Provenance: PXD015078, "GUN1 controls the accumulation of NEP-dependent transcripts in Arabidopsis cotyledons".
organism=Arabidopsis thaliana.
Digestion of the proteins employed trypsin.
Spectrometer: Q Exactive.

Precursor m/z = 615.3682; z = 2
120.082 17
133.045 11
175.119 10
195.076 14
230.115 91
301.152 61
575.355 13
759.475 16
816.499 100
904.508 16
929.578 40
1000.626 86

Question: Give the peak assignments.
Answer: 175.119 y1, 575.355 y5, 759.475 y7, 816.499 y8, 929.578 y9, 1000.626 y10, 230.115 b2, 301.152 b3

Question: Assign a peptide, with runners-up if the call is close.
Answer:
* TQALGAISSLIR: 99%

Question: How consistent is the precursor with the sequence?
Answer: Expected m/z 615.3642; deviation +6.4 ppm.

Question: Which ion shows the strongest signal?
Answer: m/z 816.499 is identified as y8, representing the last 8 residues (GAISSLIR), charge 1+.